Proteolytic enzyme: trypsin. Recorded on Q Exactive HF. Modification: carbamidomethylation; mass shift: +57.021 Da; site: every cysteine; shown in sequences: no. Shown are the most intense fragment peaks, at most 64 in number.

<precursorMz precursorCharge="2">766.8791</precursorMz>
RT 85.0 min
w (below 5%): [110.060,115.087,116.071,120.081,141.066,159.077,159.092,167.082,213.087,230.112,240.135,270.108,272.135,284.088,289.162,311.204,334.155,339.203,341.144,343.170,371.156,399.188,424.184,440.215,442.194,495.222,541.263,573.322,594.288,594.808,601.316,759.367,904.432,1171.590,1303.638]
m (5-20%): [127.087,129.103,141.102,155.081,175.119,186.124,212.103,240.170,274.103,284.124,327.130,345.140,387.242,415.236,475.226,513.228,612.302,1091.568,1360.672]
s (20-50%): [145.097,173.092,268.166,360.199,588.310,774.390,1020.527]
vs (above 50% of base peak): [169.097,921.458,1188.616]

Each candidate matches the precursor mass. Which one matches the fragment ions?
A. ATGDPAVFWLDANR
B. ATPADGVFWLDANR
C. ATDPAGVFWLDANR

A, that is, ATGDPAVFWLDANR.

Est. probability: 99%
Fragment assignments:
* 175.119 = y1
* 289.162 = y2
* 360.199 = y3
* 475.226 = y4
* 588.310 = y5
* 774.390 = y6
* 921.458 = y7
* 1020.527 = y8
* 1091.568 = y9
* 1188.616 = y10
* 594.808 = y10++
* 1303.638 = y11
* 1360.672 = y12
* 173.092 = b2
* 230.112 = b3
* 345.140 = b4
* 442.194 = b5
* 513.228 = b6
* 612.302 = b7
* 759.367 = b8
* 272.135 = y2-NH3
* 343.170 = y3-NH3
* 904.432 = y7-NH3
* 1171.590 = y10-NH3
* 155.081 = b2-H2O
* 212.103 = b3-H2O
* 327.130 = b4-H2O
* 424.184 = b5-H2O
* 495.222 = b6-H2O
* 594.288 = b7-H2O
* 145.097 = a2
* 141.066 = int TG-H2O
* 141.102 = int PA-CO
* 159.077 = int TG
* 169.097 = int PA
* 213.087 = int DP
* 268.166 = int PAV
* 270.108 = int GDP
* 274.103 = int TGD
* 284.124 = int DPA
* 334.155 = int FW
* 341.144 = int GDPA
* 371.156 = int TGDP
* 415.236 = int PAVF
* 601.316 = int PAVFW
* 120.081 = imm. F
* 159.092 = imm. W